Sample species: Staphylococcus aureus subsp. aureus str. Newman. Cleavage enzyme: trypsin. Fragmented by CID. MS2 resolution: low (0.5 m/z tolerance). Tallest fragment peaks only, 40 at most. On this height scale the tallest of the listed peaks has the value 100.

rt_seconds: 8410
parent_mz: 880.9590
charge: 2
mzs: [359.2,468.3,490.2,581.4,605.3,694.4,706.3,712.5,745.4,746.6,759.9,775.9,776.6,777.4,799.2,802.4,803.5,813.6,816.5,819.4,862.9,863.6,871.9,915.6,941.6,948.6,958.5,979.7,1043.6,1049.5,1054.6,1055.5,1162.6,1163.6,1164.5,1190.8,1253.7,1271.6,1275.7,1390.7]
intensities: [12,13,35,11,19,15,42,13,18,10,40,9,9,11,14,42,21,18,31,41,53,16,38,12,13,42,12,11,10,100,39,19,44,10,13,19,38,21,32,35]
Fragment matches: 359.2: y3, 490.2: y4, 605.3: y5, 706.3: y6, 819.4: y7, 948.6: y8, 1049.5: y9, 1162.6: y10, 1275.7: y11, 1390.7: y12, 759.9: y13++, 816.5: y14++, 712.5: b6, 813.6: b7, 1271.6: b11, 745.4: b13++, 802.4: y7-NH3, 468.3: b4-H2O, 581.4: b5-H2O, 694.4: b6-H2O, 1253.7: b11-H2O, 871.9: precursor-H2O++, 803.5: y7-NH3 13C, 1163.6: y10 13C
Shortlist:
* ELKDLLTEITDMSPR (confidence 99%)
Modifications: none
Calculated monoisotopic mass: 1759.9026 Da
Precursor error: +0.5 ppm
Bond coverage: 13 of 14
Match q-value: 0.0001
Protein match: Alkyl hydroperoxide reductase subunit F (ahpF, A0A0H3KAU1)
Protein positions: 35-49
Measured neutral mass: 1759.903 Da
Order taken from the database: P14-R15